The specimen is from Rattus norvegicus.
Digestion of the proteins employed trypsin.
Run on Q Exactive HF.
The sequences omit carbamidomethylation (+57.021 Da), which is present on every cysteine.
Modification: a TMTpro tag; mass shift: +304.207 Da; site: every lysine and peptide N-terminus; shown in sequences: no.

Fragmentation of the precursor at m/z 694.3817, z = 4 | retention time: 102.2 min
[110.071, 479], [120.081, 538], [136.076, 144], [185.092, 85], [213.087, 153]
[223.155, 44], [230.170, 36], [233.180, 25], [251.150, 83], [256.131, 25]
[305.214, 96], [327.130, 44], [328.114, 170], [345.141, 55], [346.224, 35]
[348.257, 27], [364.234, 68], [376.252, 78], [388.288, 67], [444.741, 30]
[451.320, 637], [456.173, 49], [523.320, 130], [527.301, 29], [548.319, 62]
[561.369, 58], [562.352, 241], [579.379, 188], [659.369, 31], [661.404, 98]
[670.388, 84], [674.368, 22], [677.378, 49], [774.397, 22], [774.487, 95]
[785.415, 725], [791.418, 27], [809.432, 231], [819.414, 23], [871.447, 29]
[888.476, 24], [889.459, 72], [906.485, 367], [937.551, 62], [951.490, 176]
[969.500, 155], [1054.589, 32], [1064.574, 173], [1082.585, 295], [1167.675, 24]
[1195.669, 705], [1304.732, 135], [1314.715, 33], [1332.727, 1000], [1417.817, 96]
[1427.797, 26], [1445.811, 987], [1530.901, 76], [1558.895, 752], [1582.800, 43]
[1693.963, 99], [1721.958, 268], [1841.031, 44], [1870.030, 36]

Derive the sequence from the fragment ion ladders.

Precursor neutral mass is 2773.498 Da (m/z 694.3817, charge state 4+).

y series, C-terminal residue first, counted from water plus a proton (19.018):
y1 451.320: +432.302 = K(+304.21)
y2 579.379: +128.059 = Q
y4 809.432: +230.053 = a mass that would fit D + D
y5 906.485: +97.053 = P
The last y ion falls 1868.02 short of MH+, which corresponds to a stretch of undetermined residues

Starting from a proton (1.007), the b series reads from the N-terminus:
b1 376.252: +375.245 = A with the terminal +304.21
b2 523.320: +147.068 = F
b3 670.388: +147.068 = F
b4 785.415: +115.027 = D
b6 969.500: +184.085 = tentatively P + S, order unknown
b7 1082.585: +113.085 = L/I
b8 1195.669: +113.084 = L/I
b9 1332.727: +137.058 = H
b10 1445.811: +113.084 = L/I
b11 1558.895: +113.084 = L/I
b12 1721.958: +163.063 = Y

Across the two ladders, b 1721.958 to the complement of y 906.485: 147.07 = F

Sequence with mass gaps: AFFD[gap 184.085]LLHLLYFP[gap 230.053]QK. Mass does not tell L from I, so L stands for either.

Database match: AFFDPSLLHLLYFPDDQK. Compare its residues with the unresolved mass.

The gap of 184.085 is PS, calculated 184.085.
The gap of 230.053 is DD, calculated 230.054.
The whole peptide comes to 2773.498 Da, against 2773.498 measured.

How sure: 99%
Fragment assignments:
451.320 y1 +K
579.379 y2 +Q
809.432 y4 +DD
906.485 y5 +P
376.252 b1 +A
523.320 b2 +F
670.388 b3 +F
785.415 b4 +D
969.500 b6 +PS
1082.585 b7 +L
1195.669 b8 +L
1332.727 b9 +H
1445.811 b10 +L
1558.895 b11 +L
1721.958 b12 +Y
561.369 y2-H2O
562.352 y2-NH3
677.378 y3-NH3
791.418 y4-H2O
888.476 y5-H2O
889.459 y5-NH3
444.741 y5-H2O++
951.490 b6-H2O
1064.574 b7-H2O
1314.715 b9-H2O
1427.797 b10-H2O
348.257 a1
1054.589 a7
1167.675 a8
1304.732 a9
1417.817 a10
1530.901 a11
1693.963 a12
185.092 internal PS
213.087 internal DP
223.155 internal LH-CO
251.150 internal LH
328.114 internal PDD
364.234 internal LLH
456.173 internal PDDQ
527.301 internal HLLY
548.319 internal PSLLH
661.404 internal PSLLHL
110.071 immonium H
120.081 immonium F
136.076 immonium Y
305.214 whole tag